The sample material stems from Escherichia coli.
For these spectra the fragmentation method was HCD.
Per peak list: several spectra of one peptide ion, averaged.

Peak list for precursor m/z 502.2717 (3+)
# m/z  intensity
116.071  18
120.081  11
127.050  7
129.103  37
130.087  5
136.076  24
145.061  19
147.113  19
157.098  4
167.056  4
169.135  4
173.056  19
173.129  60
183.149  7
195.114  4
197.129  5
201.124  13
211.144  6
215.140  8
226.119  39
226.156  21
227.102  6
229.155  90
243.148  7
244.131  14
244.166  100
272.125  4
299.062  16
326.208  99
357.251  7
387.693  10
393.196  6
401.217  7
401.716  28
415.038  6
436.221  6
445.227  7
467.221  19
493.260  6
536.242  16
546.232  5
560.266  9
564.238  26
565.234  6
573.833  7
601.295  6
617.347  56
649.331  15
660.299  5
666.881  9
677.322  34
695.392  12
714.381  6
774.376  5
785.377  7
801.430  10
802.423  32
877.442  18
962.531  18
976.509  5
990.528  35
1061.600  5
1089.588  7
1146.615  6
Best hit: N[Deamidated]GVSDRLELYLPK - 0.99
Mods: deamidation on N1 | Elemental formula: C67H109N17O22 | From protein: Ribosomal protein L11 methyltransferase (prmA, P0A8T1) | Organism: Escherichia coli
Peak annotations: y1-H2O at 129.103, y1-NH3 at 130.087, Imm-Y at 136.076, a2 at 145.061, y1 at 147.113, b2 at 173.056, y2-H2O at 226.156, a3 at 244.131, y2 at 244.166, b3 at 272.125, y3 at 357.251, y9 2+ at 573.833, y10 2+ at 617.347, y11 2+ at 666.881, y12 2+ at 695.392